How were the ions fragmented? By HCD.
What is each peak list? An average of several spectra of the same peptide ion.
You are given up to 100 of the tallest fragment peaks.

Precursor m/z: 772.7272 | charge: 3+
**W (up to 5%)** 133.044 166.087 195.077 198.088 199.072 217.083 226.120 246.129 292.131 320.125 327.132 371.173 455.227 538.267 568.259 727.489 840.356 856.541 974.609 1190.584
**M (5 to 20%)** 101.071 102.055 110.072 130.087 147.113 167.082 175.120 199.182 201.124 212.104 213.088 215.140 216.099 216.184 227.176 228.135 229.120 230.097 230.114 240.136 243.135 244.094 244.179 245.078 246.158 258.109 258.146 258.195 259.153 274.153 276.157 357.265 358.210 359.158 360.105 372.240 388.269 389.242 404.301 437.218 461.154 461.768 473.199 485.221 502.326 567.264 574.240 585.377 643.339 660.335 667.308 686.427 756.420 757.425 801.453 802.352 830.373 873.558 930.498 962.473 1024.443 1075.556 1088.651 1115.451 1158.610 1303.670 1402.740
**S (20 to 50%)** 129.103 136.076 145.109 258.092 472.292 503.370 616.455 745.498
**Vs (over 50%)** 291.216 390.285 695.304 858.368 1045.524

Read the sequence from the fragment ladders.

With m/z 772.7272 and charge 3+, the precursor has a neutral mass of 2315.160 Da.

y series, read from the C-terminus, starting from water plus a proton (19.018):
y1 291.216: +272.198 = K(+144.10)
y2 390.285: +99.069 = V
y3 503.370: +113.085 = L/I
y4 616.455: +113.085 = L/I
y5 745.498: +129.043 = E
y6 873.558: +128.060 = Q
y7 974.609: +101.051 = T
y8 1088.651: +114.042 = N
Interval from the last y ion to the full peptide (MH+): 1227.52 = an unassigned stretch

From a start of one proton (1.007), the b ions read from the N-terminal end:
b1 274.153: +273.146 = E with the terminal +144.10
b2 437.218: +163.065 = Y
b4 695.304: +258.086 = perhaps E + E
b5 858.368: +163.064 = Y
b7 1115.451: +257.083 = a gap (could be E + Q, in either order)

b 1115.451 plus y 1088.651 differs from the neutral mass plus two protons by 113.07 = L/I

Reading, N- to C-terminus: [iTRAQ4plex]-EY<258.086>Y<257.083>LNTQELLVK[iTRAQ4plex] (unresolved stretches are given as masses). I and L are not distinguished.

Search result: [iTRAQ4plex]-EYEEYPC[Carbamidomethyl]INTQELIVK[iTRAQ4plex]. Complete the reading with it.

EE weighs 258.085, for the gap of 258.086.
PC[Carbamidomethyl] weighs 257.083, for the gap of 257.083.
Its calculated mass is 2315.160 Da, and the precursor gives 2315.160.

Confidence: 0.99
Explained peaks: 101.071: imm(Q), 102.055: imm(E), 133.044: imm(C(cam)), 136.076: imm(Y), 145.109: intact tag, 198.088: int(NT-18), 199.182: int(LI-28), 212.104: int(TQ-18), 215.140: int(EL-28), 216.099: int(NT), 227.176: int(LI), 228.135: int(IN), 230.097: int(PC[Carbamidomethyl]-28), 230.114: int(TQ), 243.135: int(EL), 246.158: a1, 258.092: int(PC[Carbamidomethyl]), 258.109: int(QE), 274.153: b1, 291.216: y1, 359.158: int(TQE), 371.173: int(PC[Carbamidomethyl]I), 390.285: y2, 437.218: b2, 473.199: int(NTQE), 485.221: int(PC[Carbamidomethyl]IN), 503.370: y3, 538.267: a3, 616.455: y4, 667.308: a4, 695.304: b4, 727.489: y5-18, 745.498: y5, 830.373: a5, 840.356: b5-18, 858.368: b5, 873.558: y6, 974.609: y7, 1088.651: y8, 1115.451: b7